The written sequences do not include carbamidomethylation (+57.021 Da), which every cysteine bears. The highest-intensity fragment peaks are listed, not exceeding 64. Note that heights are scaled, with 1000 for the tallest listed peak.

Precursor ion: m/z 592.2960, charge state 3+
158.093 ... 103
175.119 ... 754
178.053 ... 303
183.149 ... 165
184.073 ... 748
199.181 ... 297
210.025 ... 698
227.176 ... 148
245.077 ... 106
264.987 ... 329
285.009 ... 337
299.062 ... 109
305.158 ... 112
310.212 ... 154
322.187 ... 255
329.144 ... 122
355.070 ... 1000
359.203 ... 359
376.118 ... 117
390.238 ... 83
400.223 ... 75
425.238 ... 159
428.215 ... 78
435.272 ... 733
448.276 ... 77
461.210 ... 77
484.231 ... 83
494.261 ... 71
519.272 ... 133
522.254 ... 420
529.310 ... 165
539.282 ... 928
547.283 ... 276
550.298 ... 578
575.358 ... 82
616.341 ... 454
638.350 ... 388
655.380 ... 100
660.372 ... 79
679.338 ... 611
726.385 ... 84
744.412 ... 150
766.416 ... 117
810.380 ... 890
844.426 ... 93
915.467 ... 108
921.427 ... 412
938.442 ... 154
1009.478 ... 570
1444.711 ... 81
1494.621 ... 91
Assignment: PLVDNVQAQMEDLFR
Certainty: 0.99
Chemical formula: C77H123N21O25S
Precursor mass error: -3.3 ppm
Backbone bonds with an ion: 12 of 14
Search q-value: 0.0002
Interpreted peaks: {"y1-NH3": 158.093, "y1": 175.119, "a2": 183.149, "internal-ED": 245.077, "y2-NH3": 305.158, "b3": 310.212, "y2": 322.187, "internal-VDN": 329.144, "internal-MED": 376.118, "b4": 425.238, "internal-VDNV": 428.215, "y3": 435.272, "y7-NH3++": 461.210, "b5-NH3": 522.254, "b5": 539.282, "y4": 550.298, "b6": 638.350, "y5": 679.338, "b7": 766.416, "y6": 810.380, "y7": 938.442, "y8": 1009.478}

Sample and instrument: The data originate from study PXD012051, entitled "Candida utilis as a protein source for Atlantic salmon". In terms of species, the sample is from Salmo salar. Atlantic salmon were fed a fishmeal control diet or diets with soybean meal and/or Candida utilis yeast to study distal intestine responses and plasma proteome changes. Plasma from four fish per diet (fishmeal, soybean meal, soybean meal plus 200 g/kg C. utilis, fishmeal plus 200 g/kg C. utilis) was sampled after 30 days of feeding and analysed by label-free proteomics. Conditions of this sample: material: blood plasma. The proteins were cleaved with trypsin. What were the spectra measured on? Q Exactive.